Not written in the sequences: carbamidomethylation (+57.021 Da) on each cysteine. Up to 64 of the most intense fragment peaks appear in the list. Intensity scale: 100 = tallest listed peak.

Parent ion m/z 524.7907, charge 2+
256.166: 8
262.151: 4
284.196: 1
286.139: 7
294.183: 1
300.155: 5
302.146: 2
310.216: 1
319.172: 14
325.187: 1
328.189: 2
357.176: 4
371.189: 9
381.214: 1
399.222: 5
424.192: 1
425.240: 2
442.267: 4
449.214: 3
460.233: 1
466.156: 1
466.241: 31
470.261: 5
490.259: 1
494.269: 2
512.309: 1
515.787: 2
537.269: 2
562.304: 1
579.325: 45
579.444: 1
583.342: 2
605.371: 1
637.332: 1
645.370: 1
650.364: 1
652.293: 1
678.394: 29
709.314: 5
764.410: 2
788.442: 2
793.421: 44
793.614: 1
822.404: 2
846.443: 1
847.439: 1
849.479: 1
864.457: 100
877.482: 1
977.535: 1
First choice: ALADVLFGSR
Confidence: 0.99
Other possibilities: n/a
Molecular formula: C47H77N13O14
Theoretical neutral mass: 1047.5713 Da
Backbone bonds with an ion: 8 of 9
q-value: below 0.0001
Protein: ClpA/B family protein (MXAN_4178, Q1D4S0)
Position in protein: 589-598
Order not shown by the fragments: S9-R10
Assignments:
mz,ion
256.166,b3
262.151,y2
286.139,int. ADV
300.155,int. LAD
302.146,y3-17
319.172,y3
328.189,int. DVL
371.189,b4
399.222,int. LADV
442.267,a5
449.214,y4-17
466.241,y4
470.261,b5
515.787,precursor-18^2+
562.304,y5-17
579.325,y5
583.342,b6
678.394,y6
793.421,y7
846.443,y8-18
847.439,y8-17
864.457,y8
977.535,y9

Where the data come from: Material from Myxococcus xanthus DK 1622 was analysed. Sample details: strain: DK1622 background; material: cells. Proteins were proteolysed with trypsin. Instrument: Orbitrap Exploris 480 (fragmentation by HCD).